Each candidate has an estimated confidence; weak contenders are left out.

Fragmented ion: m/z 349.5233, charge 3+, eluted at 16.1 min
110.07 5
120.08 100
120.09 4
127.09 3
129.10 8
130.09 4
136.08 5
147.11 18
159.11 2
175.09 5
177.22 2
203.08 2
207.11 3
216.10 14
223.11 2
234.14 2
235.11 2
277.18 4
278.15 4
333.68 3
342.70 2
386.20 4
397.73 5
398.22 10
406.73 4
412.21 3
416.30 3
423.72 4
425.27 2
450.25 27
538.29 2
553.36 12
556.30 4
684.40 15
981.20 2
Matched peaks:
147.11	y1
416.30	y3
553.36	y4
277.18	y4 2+
684.40	y5
342.70	y5 2+
406.73	y6 2+
450.25	y7 2+
235.11	b2
129.10	y1-H2O
130.09	y1-NH3
398.22	y6-NH3 2+
207.11	a2
216.10	int(SQ)
110.07	H immonium
120.08	F immonium
Shortlist:
#1 FSQMHLRK, 0.99
Mods: none; Molecular formula: C46H75N15O11S; Monoisotopic mass: 1045.5491 Da; Intensity explained: 79%; Backbone bonds with an ion: 6 of 7; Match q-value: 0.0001; Species: Mus musculus; Precursor neutral mass: 1045.548 Da; Stretches of unproven order: L6-R7

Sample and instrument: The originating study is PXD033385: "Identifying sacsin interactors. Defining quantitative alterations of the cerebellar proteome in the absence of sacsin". Species listed for the study: Homo sapiens and Mus musculus. Experimental condition: strain: C57BL/6; material: cerebellum; genotype: wild type; extract: whole tissue lysate (8 M urea); method: Orbitrap Exploris 480. The protease here was trypsin. Fragmented by HCD.